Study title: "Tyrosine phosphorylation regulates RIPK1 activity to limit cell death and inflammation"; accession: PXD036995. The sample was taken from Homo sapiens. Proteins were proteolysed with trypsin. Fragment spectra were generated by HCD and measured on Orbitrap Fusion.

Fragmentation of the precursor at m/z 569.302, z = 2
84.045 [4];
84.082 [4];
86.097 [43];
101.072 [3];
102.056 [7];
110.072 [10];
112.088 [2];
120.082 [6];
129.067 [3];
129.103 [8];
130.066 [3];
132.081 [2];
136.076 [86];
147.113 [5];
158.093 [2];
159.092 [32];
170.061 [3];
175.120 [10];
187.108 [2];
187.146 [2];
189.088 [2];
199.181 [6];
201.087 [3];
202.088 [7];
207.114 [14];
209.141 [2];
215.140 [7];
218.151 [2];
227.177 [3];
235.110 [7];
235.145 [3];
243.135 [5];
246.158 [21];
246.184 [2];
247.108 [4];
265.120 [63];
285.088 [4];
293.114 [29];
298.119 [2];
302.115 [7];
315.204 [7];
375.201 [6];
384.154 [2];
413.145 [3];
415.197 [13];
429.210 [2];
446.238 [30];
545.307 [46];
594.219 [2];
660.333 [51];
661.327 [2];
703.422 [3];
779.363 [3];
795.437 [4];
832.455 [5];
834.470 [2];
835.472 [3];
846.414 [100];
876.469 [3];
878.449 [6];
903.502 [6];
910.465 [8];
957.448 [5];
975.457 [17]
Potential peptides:
- AYAEFLQPAK, 99%
Chemical formula: C54H80N12O15
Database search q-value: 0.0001
Measured neutral mass: 1136.589 Da
Order not shown by the fragments: A1-Y2, F5-Q7
Peaks accounted for: 84.045 immonium E-18 | 84.082 immonium K-17 | 86.097 immonium L/I | 101.072 immonium Q | 102.056 immonium E | 120.082 immonium F | 129.103 y1-18 | 136.076 immonium Y | 147.113 y1 | 207.114 a2 | 218.151 y2 | 235.110 b2 | 315.204 y3 | 703.422 y6 | 832.455 y7 | 903.502 y8
Likely also present: YEWDVAEAR (2+, m/z 569.76): 175.120 y1 | 246.158 y2 | 293.114 b2 | 375.201 y3 | 446.238 y4 | 545.307 y5 | 594.219 b4 | 660.333 y6 | 846.414 y7 | 975.457 y8